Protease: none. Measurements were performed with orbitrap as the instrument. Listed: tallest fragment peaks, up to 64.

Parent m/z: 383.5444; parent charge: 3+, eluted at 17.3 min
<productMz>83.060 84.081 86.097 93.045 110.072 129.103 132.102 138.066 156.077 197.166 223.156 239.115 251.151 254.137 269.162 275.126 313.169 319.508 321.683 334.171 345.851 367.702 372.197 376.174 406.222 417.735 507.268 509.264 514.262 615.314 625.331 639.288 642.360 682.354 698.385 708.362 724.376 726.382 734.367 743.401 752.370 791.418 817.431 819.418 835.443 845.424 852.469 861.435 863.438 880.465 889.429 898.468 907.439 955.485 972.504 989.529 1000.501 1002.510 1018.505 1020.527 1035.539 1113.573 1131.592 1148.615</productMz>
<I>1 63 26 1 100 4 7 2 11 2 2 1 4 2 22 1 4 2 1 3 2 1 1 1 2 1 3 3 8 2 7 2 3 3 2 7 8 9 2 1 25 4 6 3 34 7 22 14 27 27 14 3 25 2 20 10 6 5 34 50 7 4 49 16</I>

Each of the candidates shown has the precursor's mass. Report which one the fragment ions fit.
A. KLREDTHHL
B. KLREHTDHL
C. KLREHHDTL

A
How many b and y ions does each candidate match? 13 for A, 7 for B and 5 for C.

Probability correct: 99%
Peak identities:
110.072  imm H
84.081  imm K-NH3
1020.527  y8
863.438  b7-NH3
880.465  b7
86.097  imm L/I
907.439  y7
852.469  a7
269.162  y2
1148.615  precursor
889.429  y7-H2O
726.382  b6-NH3
514.262  int(LRED)
625.331  b5-NH3
132.102  y1
1000.501  b8-NH3
1002.510  y8-H2O
251.151  y2-H2O
313.169  b5-NH3^2
509.264  b8^2
642.360  b5
507.268  y4
254.137  y4^2
406.222  y3
376.174  y6^2
275.126  int(HH)
239.115  int(TH)
321.683  b5^2
743.401  b6